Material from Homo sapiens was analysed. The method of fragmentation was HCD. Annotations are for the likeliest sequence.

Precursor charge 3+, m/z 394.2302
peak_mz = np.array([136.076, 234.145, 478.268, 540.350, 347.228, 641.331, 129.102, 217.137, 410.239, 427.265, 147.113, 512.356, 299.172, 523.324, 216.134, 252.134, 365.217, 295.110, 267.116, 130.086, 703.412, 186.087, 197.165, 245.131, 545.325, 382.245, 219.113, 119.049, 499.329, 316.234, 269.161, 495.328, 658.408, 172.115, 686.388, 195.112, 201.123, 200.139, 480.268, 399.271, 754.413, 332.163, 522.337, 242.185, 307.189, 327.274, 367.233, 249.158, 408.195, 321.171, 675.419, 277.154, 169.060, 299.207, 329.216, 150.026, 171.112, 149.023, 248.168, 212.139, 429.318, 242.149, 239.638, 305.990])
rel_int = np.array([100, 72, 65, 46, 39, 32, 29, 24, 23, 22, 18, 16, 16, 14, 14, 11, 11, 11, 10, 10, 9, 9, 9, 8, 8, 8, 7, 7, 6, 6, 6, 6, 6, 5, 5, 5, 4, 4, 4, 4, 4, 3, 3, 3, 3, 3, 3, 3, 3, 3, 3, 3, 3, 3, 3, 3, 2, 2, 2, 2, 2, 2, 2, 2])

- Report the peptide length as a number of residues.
  Number of residues: 10.

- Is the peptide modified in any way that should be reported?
  No reportable modification.

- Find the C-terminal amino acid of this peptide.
  K (lysine).

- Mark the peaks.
  147.11 -> y1; 234.15 -> y2; 347.23 -> y3; 478.27 -> y4; 239.64 -> y4^2; 641.33 -> y5; 321.17 -> y5^2; 754.41 -> y6; 242.19 -> b2; 299.21 -> b3; 427.27 -> b4; 540.35 -> b5; 703.41 -> b6; 129.10 -> y1-H2O; 130.09 -> y1-NH3; 216.13 -> y2-H2O; 329.22 -> y3-H2O; 410.24 -> b4-NH3; 522.34 -> b5-H2O; 523.32 -> b5-NH3; 686.39 -> b6-NH3; 399.27 -> a4; 512.36 -> a5; 675.42 -> a6; 171.11 -> internal IG; 186.09 -> internal GQ; 201.12 -> internal IS; 217.14 -> internal MI-CO; 242.15 -> internal QL; 245.13 -> internal MI; 249.16 -> internal LY-CO; 267.12 -> internal YM-CO; 277.15 -> internal LY; 295.11 -> internal YM; 299.17 -> internal IGQ; 332.16 -> internal MIS; 408.20 -> internal LYM; 136.08 -> Imm-Y

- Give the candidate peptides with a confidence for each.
  KIGQLYMISK, 99%